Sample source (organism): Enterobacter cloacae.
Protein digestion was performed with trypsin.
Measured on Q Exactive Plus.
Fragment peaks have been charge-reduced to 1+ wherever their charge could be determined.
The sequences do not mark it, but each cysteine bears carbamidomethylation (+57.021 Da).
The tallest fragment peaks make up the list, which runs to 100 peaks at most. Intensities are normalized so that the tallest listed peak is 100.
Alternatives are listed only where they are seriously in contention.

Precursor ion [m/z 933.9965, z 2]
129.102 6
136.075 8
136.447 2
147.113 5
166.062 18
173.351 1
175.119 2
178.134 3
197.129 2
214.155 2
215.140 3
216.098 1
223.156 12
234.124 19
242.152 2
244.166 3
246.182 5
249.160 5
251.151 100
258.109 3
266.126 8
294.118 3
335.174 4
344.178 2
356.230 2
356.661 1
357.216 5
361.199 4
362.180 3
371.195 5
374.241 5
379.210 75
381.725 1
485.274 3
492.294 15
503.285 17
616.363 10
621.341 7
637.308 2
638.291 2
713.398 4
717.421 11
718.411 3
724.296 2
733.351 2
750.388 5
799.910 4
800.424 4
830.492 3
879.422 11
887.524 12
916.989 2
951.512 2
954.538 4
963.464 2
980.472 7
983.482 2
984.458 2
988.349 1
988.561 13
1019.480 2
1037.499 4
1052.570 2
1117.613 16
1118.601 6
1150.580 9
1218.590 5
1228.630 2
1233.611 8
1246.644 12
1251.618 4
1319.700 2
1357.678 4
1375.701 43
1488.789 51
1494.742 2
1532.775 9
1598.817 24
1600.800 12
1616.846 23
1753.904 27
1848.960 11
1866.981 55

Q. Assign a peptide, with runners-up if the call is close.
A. LHQIEEETGLTIEQVK, probability 99%

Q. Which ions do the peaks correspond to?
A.
129.10  y1-H2O
147.11  y1
197.13  int(LT-H2O)
214.16  int(QI-CO)
215.14  int(LT)
223.16  a2
242.15  int(QI)
246.18  y2
251.15  b2
258.11  int(EQ)
266.13  int(HQ)
344.18  int(TIE)
356.23  y3-H2O
357.22  y3-NH3
361.20  b3-H2O
362.18  b3-NH3
371.20  int(QIE)
374.24  y3
379.21  b3
485.27  y4-H2O
492.29  b4
503.29  y4
616.36  y5
621.34  b5
717.42  y6
733.35  b6-NH3
750.39  b6
830.49  y7
879.42  b7
887.52  y8
980.47  b8
988.56  y9
1019.48  b9-H2O
1037.50  b9
1117.61  y10
1118.60  y10 iso1
1150.58  b10
1233.61  b11-H2O
1246.64  y11
1251.62  b11
1357.68  y12-H2O
1375.70  y12
1488.79  y13
1598.82  y14-H2O
1616.85  y14
1753.90  y15
1866.98  precursor

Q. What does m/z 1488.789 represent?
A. The ion at m/z 1488.789 is y13, corresponding to the last 13 residues (IEEETGLTIEQVK), charge 1+.

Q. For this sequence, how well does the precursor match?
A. The calculated m/z equals 933.9940; accordingly, the error equals +2.7 ppm.